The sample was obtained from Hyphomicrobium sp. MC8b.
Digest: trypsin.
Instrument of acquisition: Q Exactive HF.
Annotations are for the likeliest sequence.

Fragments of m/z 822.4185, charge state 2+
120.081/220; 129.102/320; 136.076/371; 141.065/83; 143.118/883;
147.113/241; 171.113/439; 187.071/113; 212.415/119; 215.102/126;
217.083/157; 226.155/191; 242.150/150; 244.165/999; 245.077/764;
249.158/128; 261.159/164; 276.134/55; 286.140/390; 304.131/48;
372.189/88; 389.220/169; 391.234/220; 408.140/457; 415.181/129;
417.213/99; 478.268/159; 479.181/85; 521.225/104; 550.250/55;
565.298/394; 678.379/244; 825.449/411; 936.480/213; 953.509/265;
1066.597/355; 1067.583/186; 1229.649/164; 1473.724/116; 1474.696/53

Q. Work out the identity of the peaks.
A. y1 at 147.113 | y2 at 244.165 | y4 at 478.268 | y5 at 565.298 | y6 at 678.379 | y7 at 825.449 | y8 at 953.509 | y9 at 1066.597 | y10 at 1229.649 | y12 at 1473.724 | b2 at 171.113 | b3 at 286.140 | b4 at 415.181 | y1-H2O at 129.102 | y2-H2O at 226.155 | y3-H2O at 389.220 | y8-NH3 at 936.480 | a2 at 143.118 | int(VD) at 215.102 | int(DE-CO) at 217.083 | int(LQ) at 242.150 | int(DE) at 245.077 | int(FL) at 261.159 | int(QF) at 276.134 | int(DEY) at 408.140 | int(DEYL) at 521.225 | F immonium at 120.081 | Y immonium at 136.076

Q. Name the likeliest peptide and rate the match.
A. AVDEYLQFLSAYPK
Reliability: high

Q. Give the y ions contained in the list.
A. y1, y2, y4, y5, y6, y7, y8, y9, y10 and y12.

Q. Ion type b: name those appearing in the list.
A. b2, b3 and b4.

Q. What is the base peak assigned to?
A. Peak at m/z 244.165, assigned y2: the last 2 residues (PK), charge 1+.

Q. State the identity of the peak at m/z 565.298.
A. The annotation at m/z 565.298 is y5, which stands for the last 5 residues (SAYPK), charge 1+.